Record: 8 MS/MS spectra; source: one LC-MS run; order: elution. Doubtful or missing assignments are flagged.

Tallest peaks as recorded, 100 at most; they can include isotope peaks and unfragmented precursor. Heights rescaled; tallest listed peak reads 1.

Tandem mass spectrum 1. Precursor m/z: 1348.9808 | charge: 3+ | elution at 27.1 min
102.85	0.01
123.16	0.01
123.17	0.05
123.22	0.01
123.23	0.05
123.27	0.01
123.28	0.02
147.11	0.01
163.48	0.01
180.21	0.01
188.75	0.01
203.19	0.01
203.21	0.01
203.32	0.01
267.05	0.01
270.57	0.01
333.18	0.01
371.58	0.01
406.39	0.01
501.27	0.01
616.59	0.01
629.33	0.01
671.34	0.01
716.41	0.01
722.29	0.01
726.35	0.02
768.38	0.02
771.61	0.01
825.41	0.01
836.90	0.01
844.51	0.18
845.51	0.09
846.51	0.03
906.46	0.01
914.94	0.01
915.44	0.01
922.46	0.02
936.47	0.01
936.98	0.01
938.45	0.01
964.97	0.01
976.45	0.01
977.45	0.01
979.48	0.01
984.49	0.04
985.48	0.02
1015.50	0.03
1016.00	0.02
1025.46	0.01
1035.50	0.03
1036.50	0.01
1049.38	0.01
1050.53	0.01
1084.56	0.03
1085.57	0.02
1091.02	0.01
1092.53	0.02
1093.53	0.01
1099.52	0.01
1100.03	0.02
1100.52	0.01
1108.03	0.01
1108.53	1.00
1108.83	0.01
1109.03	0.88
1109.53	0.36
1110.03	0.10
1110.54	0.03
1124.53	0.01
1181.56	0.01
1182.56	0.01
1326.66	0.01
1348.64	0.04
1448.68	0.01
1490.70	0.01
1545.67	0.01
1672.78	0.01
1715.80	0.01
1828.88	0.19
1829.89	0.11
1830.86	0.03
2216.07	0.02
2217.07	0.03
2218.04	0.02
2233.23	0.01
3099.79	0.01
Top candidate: ANIPIM[Oxidation]DTGENPEVPFPRDMIDLEANFEKIENELK
How sure: unlikely, 30%
Other candidates: other - likely, 70%
Labelled peaks:
147.11,y(1)
1448.68,b(26)(2+)
1828.88,b(32)(2+)
1108.53,b(11)-CH4SO
1109.53,b(11)-CH4SO 13C
1110.54,b(11)-CH4SO 13C2

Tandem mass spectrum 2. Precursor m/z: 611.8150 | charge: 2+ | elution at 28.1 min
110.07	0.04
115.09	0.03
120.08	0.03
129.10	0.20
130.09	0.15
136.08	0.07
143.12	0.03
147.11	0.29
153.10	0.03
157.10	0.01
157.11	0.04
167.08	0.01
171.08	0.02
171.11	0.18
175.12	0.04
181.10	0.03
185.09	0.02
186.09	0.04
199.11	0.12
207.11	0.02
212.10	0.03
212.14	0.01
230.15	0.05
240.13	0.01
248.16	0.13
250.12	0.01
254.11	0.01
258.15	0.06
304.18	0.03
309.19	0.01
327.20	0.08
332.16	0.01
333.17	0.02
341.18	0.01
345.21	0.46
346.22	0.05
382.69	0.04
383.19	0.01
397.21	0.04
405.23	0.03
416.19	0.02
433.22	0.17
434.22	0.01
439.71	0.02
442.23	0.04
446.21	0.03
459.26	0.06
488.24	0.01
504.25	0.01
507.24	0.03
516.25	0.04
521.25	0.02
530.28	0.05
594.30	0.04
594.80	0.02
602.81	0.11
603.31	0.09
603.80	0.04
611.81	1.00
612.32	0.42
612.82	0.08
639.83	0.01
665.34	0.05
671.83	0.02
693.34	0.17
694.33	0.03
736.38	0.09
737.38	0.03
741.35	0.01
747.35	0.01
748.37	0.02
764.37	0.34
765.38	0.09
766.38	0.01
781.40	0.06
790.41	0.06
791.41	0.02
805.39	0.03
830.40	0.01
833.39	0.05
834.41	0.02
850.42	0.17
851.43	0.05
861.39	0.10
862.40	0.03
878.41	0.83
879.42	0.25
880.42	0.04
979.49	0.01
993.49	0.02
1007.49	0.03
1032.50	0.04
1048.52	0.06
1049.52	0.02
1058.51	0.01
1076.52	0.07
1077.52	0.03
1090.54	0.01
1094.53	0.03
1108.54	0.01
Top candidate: RFEPYANPTK
How sure: confident, 99%
Modifications: none
Labelled peaks:
147.11,y(1)
248.16,y(2)
345.21,y(3)
459.26,y(4)
790.41,y(7)
304.18,b(2)
433.22,b(3)
530.28,b(4)
693.34,b(5)
764.37,b(6)
382.69,b(6)(2+)
878.41,b(7)
439.71,b(7)(2+)
488.24,b(8)(2+)
1076.52,b(9)
129.10,y(1)-H2O
130.09,y(1)-NH3
230.15,y(2)-H2O
327.20,y(3)-H2O
442.23,y(4)-NH3
1048.52,y(9)-H2O
416.19,b(3)-NH3
747.35,b(6)-NH3
861.39,b(7)-NH3
1058.51,b(9)-H2O
405.23,a(3)
665.34,a(5)
736.38,a(6)
850.42,a(7)
602.81,parent-H2O(2+)
611.81,parent(2+)
171.11,PT-CO internal
181.10,PT-H2O internal
186.09,AN internal
199.11,PT internal
212.10,NP internal
332.16,PYA internal
446.21,PYAN internal
120.08,Imm-F
136.08,Imm-Y
346.22,y(3) 13C
383.19,b(6)(2+) 13C
434.22,b(3) 13C
603.31,parent-H2O(2+) 13C
603.80,parent-H2O(2+) 13C2
612.32,parent(2+) 13C
612.82,parent(2+) 13C2
694.33,b(5) 13C
737.38,a(6) 13C
765.38,b(6) 13C
766.38,b(6) 13C2
791.41,y(7) 13C
862.40,b(7)-NH3 13C
879.42,b(7) 13C
880.42,b(7) 13C2
1049.52,y(9)-H2O 13C
1077.52,b(9) 13C

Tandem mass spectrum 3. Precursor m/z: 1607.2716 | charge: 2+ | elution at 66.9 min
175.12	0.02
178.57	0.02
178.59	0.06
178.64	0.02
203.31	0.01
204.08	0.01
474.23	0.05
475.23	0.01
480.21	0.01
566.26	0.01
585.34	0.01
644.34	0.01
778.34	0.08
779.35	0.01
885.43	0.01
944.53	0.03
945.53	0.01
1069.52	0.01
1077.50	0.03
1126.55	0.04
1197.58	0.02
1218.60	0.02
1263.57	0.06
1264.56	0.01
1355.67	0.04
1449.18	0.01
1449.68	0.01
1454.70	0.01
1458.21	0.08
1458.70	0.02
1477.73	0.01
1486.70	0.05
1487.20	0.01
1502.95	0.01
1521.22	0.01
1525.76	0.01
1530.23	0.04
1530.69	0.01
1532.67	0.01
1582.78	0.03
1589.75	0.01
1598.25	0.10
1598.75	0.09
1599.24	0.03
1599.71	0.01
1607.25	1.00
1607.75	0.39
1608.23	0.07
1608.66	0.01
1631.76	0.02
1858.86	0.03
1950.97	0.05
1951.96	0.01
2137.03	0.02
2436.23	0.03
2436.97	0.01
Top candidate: GPSGPP[Oxidation]GPDGNKGEP[Oxidation]GVVGAVGTAGPSGPSGLP[Oxidation]GER
How sure: unlikely, 35%
Other candidates: other - likely, 65%
Labelled peaks:
175.12,y(1)
474.23,y(4)
644.34,y(6)
885.43,y(9)
1069.52,y(11)
1126.55,y(12)
1197.58,y(13)
1355.67,y(15)
1454.70,y(16)
1525.76,y(17)
1582.78,y(18)
1950.97,y(22)
2137.03,y(24)
2436.23,y(27)
1218.60,y(27)(2+)
1458.21,y(32)(2+)
1486.70,y(33)(2+)
1530.23,y(34)(2+)
566.26,b(7)
778.34,b(9)
1077.50,b(12)
1263.57,b(14)
1532.67,b(17)
1631.76,b(18)
1858.86,b(21)
1449.18,y(32)-H2O(2+)
1477.73,y(33)-H2O(2+)
1521.22,y(34)-H2O(2+)
1598.25,parent-H2O(2+)
480.21,PP[Oxidation]GPD internal
475.23,y(4) 13C
1264.56,b(14) 13C
1449.68,y(32)-H2O(2+) 13C
1458.70,y(32)(2+) 13C
1487.20,y(33)(2+) 13C
1598.75,parent-H2O(2+) 13C
1599.24,parent-H2O(2+) 13C2
1951.96,y(22) 13C

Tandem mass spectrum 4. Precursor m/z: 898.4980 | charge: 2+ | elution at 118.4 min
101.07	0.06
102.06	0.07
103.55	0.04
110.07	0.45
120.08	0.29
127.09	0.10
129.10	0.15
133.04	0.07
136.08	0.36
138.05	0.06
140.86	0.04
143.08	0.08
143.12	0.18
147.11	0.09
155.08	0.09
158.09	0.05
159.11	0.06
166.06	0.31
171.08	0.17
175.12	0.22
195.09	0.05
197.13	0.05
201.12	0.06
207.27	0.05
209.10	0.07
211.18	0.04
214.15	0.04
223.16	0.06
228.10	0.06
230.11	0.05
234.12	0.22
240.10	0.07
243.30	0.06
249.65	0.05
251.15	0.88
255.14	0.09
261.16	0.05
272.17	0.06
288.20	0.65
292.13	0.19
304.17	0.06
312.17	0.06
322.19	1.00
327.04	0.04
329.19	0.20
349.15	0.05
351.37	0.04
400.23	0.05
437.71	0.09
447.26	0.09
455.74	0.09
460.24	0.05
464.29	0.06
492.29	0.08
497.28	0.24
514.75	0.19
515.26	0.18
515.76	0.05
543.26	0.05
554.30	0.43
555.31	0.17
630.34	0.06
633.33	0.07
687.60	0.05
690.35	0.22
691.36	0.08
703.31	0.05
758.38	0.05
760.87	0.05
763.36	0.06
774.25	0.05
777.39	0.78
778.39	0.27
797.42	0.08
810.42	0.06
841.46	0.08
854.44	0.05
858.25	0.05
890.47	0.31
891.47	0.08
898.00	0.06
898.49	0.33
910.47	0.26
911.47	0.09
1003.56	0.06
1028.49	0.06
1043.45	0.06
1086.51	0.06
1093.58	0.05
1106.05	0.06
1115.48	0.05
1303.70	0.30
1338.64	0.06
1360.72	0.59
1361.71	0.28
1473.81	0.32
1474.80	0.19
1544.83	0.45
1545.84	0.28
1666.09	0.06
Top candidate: IHALGPNYNLVISDLR selected as M+1
How sure: confident, 99%
Modifications: none
Labelled peaks:
175.12,y(1)
288.20,y(2)
1303.70,y(11)
1360.72,y(12)
1473.81,y(13)
1544.83,y(14)
841.46,y(15)(2+)
251.15,b(2)
322.19,b(3)
492.29,b(5)
1093.58,b(10)
158.09,y(1)-NH3
304.17,b(3)-H2O
223.16,a(2)
898.00,parent(2+)
127.09,GP-CO internal
155.08,GP internal
201.12,IS internal
209.10,HA internal
110.07,Imm-H
136.08,Imm-Y
898.49,parent(2+) 13C
1545.84,y(14) 13C

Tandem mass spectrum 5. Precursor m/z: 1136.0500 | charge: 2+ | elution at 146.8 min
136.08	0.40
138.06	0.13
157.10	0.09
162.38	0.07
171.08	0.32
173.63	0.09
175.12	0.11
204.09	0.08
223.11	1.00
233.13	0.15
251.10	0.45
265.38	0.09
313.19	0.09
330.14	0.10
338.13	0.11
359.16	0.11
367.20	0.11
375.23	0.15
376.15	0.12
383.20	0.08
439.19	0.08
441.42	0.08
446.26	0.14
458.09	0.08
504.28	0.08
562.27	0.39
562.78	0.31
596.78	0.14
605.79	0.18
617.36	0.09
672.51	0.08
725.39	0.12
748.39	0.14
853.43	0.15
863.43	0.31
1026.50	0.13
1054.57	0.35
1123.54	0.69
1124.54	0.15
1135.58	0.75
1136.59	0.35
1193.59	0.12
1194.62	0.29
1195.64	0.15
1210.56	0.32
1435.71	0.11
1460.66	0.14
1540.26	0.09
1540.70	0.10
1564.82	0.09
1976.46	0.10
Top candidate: VFDRYKSYSPYDMLESIR selected as M+2
How sure: confident, 99%
Modifications: none
Labelled peaks:
175.12,y(1)
375.23,y(3)
504.28,y(4)
617.36,y(5)
748.39,y(6)
863.43,y(7)
1026.50,y(8)
1123.54,y(9)
562.27,y(9)(2+)
1210.56,y(10)
605.79,y(10)(2+)
1460.66,y(12)
596.78,y(10)-H2O(2+)
338.13,SYS internal
376.15,PYD internal
136.08,Imm-Y
562.78,y(9)(2+) 13C
1124.54,y(9) 13C

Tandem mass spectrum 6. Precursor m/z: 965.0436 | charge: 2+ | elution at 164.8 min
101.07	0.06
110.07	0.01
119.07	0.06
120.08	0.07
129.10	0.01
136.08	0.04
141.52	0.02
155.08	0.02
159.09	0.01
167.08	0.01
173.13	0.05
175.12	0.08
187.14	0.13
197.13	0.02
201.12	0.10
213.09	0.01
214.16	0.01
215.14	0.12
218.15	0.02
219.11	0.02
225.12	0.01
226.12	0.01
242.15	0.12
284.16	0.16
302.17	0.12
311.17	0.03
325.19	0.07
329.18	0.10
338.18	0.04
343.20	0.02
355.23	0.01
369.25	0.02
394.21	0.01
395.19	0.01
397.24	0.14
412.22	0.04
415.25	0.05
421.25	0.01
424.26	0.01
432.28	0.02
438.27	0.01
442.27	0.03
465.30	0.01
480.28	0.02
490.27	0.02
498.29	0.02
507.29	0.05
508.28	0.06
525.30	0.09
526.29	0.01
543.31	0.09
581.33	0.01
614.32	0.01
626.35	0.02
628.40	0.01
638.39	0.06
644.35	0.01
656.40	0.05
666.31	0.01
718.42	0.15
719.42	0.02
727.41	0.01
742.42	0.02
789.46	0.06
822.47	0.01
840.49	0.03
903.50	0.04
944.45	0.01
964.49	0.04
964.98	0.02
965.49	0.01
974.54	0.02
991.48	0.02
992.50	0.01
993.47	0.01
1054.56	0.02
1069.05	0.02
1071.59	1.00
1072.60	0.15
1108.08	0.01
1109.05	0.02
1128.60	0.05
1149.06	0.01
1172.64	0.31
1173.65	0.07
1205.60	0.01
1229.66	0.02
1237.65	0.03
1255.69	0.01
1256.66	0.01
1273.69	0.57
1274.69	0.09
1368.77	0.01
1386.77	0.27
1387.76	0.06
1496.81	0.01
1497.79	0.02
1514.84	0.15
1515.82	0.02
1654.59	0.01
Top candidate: TLSLQLTTPANAPIGLYR
How sure: confident, 99%
Modifications: none
Labelled peaks:
175.12,y(1)
338.18,y(2)
508.28,y(4)
718.42,y(6)
789.46,y(7)
903.50,y(8)
974.54,y(9)
1071.59,y(10)
1172.64,y(11)
1273.69,y(12)
1386.77,y(13)
1514.84,y(14)
215.14,b(2)
302.17,b(3)
415.25,b(4)
543.31,b(5)
656.40,b(6)
1054.56,y(10)-NH3
1255.69,y(12)-H2O
1256.66,y(12)-NH3
1368.77,y(13)-H2O
1496.81,y(14)-H2O
1497.79,y(14)-NH3
197.13,b(2)-H2O
284.16,b(3)-H2O
397.24,b(4)-H2O
525.30,b(5)-H2O
526.29,b(5)-NH3
638.39,b(6)-H2O
840.49,b(8)-H2O
187.14,a(2)
628.40,a(6)
173.13,LS-CO internal
201.12,LS internal
214.16,LQ-CO internal
242.15,LQ internal
311.17,SLQ-H2O internal
325.19,QLT-H2O internal
329.18,SLQ internal
343.20,QLT internal
355.23,LQL internal
442.27,LSLQ internal
101.07,Imm-Q
136.08,Imm-Y
719.42,y(6) 13C
1072.60,y(10) 13C
1173.65,y(11) 13C
1274.69,y(12) 13C

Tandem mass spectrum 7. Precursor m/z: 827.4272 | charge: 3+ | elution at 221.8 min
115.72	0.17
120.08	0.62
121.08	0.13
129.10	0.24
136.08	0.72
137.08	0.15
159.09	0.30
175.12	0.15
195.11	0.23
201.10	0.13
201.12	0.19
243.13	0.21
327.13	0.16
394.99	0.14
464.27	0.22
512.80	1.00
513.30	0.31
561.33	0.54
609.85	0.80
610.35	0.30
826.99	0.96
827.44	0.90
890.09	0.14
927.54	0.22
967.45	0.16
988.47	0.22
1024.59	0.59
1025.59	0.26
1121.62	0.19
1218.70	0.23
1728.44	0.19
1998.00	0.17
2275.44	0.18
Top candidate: MEVFQEYYGLPPPPGAIGPFLR selected as M+2
How sure: possible, 60%
Other candidates: other - possible, 40%
Labelled peaks:
175.12,y(1)
927.54,y(9)
464.27,y(9)(2+)
1024.59,y(10)
512.80,y(10)(2+)
561.33,y(11)(2+)
1218.70,y(12)
609.85,y(12)(2+)
195.11,PP internal
327.13,YY internal
120.08,Imm-F
136.08,Imm-Y
121.08,Imm-F 13C
137.08,Imm-Y 13C
513.30,y(10)(2+) 13C
610.35,y(12)(2+) 13C
1025.59,y(10) 13C

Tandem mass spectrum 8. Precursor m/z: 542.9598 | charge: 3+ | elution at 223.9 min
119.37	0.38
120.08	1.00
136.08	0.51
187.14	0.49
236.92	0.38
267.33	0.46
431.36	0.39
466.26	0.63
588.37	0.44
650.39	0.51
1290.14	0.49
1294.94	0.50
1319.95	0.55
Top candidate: not identified

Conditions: The sample under study is from Homo sapiens. Label-free proteomic comparison of the two craniopharyngioma subtypes, adamantinomatous (ACP) and papillary (PCP), using frozen tumor tissue. Six ACP and six PCP tumors were each analysed by single-run LC-MS/MS to find subtype-associated protein changes. Recorded for this sample: material: tumor tissue; clinical group: papillary craniopharyngioma. The digesting enzyme was trypsin. Spectra from Q Exactive Plus, fragmentation method HCD.